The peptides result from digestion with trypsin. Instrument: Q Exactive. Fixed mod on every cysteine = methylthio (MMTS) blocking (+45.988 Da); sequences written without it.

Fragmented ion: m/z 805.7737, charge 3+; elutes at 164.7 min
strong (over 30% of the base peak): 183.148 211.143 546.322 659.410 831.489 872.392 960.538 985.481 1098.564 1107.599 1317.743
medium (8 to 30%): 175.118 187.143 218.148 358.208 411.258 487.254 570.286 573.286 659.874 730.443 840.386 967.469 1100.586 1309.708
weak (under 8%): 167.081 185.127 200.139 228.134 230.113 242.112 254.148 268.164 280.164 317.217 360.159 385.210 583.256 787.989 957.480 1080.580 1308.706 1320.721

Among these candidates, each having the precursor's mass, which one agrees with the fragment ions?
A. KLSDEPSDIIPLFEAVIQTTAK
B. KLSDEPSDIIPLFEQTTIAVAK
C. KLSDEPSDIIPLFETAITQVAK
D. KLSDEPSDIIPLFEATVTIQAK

Candidate C: KLSDEPSDIIPLFETAITQVAK. Match counts for b and y ions: 10 for A, 11 for B, 14 for C and 11 for D.

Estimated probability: 99%
Explained peaks: [(183.148, "int. IP-CO"), (185.127, "int. AI"), (200.139, "y2-H2O"), (211.143, "int. IP"), (218.148, "y2"), (228.134, "int. QV"), (230.113, "int. TQ"), (317.217, "y3"), (358.208, "int. PLF"), (487.254, "int. PLFE"), (546.322, "y5"), (573.286, "b5"), (659.410, "y6"), (730.443, "y7"), (831.489, "y8"), (872.392, "b8"), (957.480, "a9"), (960.538, "y9"), (967.469, "b9-H2O"), (985.481, "b9"), (1098.564, "b10"), (1107.599, "y10"), (1308.706, "b12"), (1309.708, "b12 isotope"), (1317.743, "y12")]